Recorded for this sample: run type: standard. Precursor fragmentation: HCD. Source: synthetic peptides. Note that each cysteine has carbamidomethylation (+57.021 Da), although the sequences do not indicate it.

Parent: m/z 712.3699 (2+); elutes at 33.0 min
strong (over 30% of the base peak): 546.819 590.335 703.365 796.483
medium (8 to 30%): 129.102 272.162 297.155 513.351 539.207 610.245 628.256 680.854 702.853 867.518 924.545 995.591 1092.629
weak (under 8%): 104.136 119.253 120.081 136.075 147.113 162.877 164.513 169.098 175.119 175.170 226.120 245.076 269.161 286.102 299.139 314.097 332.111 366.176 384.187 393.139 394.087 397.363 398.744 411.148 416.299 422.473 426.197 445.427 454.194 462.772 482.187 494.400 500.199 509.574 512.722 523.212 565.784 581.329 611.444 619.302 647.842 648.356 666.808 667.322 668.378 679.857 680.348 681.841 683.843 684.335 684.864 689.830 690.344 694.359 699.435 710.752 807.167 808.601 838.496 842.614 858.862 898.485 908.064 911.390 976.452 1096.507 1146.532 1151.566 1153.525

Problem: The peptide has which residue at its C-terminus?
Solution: Lysine (K)

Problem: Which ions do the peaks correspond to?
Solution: y1 +K 147.113, y3 +RL 416.299, y4 +P 513.351, y5 +W 699.435, y6 +P 796.483, y6 2+ 398.744, y7 +A 867.518, y8 +G 924.545, y8 2+ 462.772, y9 +A 995.591, y10 +P 1092.629, y10 2+ 546.819, y11 2+ +S 590.335, y12 2+ +D 647.842, b2 +ED 245.076, b3 +S 332.111, b5 +PA 500.199, b7 +GA 628.256, b9 +PW 911.390, y1-H2O 129.102, y11-H2O 2+ 581.329, b3-H2O 314.097, b4-H2O 411.148, b5-H2O 482.187, b6-H2O 539.207, b7-H2O 610.245, b11-H2O 1146.532, prec-H2O 2+ 703.365, PA internal 169.098, PAG internal 226.120, PAGA internal 297.155

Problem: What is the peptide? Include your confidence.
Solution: EDSPAGAPWPRLK (0.99)